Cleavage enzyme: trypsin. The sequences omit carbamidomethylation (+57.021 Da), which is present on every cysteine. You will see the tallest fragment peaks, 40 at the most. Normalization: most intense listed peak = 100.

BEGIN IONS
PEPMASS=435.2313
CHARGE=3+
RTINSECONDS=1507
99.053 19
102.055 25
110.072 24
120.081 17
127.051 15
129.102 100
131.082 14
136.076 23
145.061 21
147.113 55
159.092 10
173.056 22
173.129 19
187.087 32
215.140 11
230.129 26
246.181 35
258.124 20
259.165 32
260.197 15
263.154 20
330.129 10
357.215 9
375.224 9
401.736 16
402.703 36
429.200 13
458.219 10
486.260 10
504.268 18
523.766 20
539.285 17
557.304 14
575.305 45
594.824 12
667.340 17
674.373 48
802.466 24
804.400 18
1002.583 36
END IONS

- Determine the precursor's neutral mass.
  It is 1302.672 Da, since (m/z − 1.00728) × 3 gives that value.

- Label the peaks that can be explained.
  y1 147.11, y2 246.18, y3 375.22, y4 504.27, y5 575.31, y6 674.37, y7 802.47, y7++ 401.74, y9 1002.58, y11++ 594.82, b2 173.06, y1-H2O 129.10, y3-H2O 357.22, y4-H2O 486.26, a2 145.06, AEE internal 330.13, VAEE internal 429.20, Imm-E 102.06

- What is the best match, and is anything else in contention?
  DGESLKVAEEVK (confidence 0.99)